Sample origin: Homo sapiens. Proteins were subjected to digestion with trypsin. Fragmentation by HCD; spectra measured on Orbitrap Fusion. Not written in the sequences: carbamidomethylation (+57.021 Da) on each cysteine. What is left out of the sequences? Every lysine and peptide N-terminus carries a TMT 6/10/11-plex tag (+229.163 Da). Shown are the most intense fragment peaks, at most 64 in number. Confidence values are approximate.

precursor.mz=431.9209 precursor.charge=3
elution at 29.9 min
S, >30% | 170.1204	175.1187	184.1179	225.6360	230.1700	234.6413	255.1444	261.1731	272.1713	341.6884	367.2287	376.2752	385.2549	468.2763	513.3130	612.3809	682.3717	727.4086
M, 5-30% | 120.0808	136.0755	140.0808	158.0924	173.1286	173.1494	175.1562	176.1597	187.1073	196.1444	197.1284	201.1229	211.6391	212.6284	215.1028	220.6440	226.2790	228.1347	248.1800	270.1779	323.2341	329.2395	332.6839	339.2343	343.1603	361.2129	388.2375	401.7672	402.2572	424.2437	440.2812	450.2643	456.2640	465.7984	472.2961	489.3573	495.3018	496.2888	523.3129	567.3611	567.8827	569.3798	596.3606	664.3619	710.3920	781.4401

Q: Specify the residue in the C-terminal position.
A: Arginine (R).

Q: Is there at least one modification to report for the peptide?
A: No, none.

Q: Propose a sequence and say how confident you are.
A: HTVDVQLPR
Assignment confidence: very high, 99%
Lower-ranked matches: none found

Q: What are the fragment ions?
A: 230.1700 is tag ion | 367.2287 is b1 | 727.4086 is y6 | 255.1444 is y2-NH3 | 513.3130 is y4 | 682.3717 is b4 | 468.2763 is b2 | 272.1713 is y2 | 175.1187 is y1 | 341.6884 is b4^2 | 612.3809 is y5 | 385.2549 is y3 | 184.1179 is b1^2 | 225.6360 is b2-H2O^2 | 234.6413 is b2^2 | 450.2643 is b2-H2O | 496.2888 is y4-NH3 | 332.6839 is b4-H2O^2 | 339.2343 is a1 | 187.1073 is int VD-CO | 173.1286 is int TV-CO | 158.0924 is y1-NH3 | 495.3018 is y4-H2O | 343.1603 is int DVQ | 215.1028 is int VD | 228.1347 is int VQ | 664.3619 is b4-H2O | 781.4401 is b5 | 201.1229 is int TV | 440.2812 is a2